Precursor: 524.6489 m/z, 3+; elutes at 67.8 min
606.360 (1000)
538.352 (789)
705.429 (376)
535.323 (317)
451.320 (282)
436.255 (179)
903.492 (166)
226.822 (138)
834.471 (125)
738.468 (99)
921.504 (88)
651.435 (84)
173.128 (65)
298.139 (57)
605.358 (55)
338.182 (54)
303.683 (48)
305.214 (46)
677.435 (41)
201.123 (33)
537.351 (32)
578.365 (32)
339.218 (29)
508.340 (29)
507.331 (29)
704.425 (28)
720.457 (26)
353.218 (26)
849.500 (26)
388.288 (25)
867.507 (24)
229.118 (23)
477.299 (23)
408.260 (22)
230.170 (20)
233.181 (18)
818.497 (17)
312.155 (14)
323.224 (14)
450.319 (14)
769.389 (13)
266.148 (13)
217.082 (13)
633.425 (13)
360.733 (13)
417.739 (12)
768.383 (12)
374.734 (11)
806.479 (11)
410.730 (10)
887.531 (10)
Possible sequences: {"[+304.2071]-MVAVESLSK[+304.2071]": 0.99}
Theoretical neutral mass: 1570.9250 Da
Intensity explained: 84%
Backbone bonds with an ion: 8 of 8
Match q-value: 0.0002
Species: Bdellovibrio bacteriovorus
Measured neutral mass: 1570.925 Da
Stretches of unproven order: none
Peaks accounted for:
m/z 451.320: y1 +K[+304.2071]
m/z 538.352: y2 +S
m/z 651.435: y3 +L
m/z 738.468: y4 +S
m/z 867.507: y5 +E
m/z 436.255: b1 +[+304.2071]-M
m/z 535.323: b2 +V
m/z 606.360: b3 +A
m/z 705.429: b4 +V
m/z 834.471: b5 +E
m/z 921.504: b6 +S
m/z 633.425: y3-H2O
m/z 720.457: y4-H2O
m/z 360.733: y4-H2O++
m/z 849.500: y5-H2O
m/z 903.492: b6-H2O
m/z 408.260: a1
m/z 507.331: a2
m/z 578.365: a3
m/z 677.435: a4
m/z 806.479: a5
m/z 173.128: internal SL-CO
m/z 201.123: internal SL
m/z 217.082: internal ES
m/z 229.118: internal VE
m/z 305.214: tag ion

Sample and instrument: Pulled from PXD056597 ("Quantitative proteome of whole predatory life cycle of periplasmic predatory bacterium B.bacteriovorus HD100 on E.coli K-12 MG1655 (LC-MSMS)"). The specimen is from Bdellovibrio bacteriovorus HD100. Sample details: strain: HD100 and K-12 MG1655; material: cell pellet; genotype: wild type; medium: Ca/HEPES buffer. Cleavage enzyme: trypsin. Recorded on Orbitrap Fusion Lumos.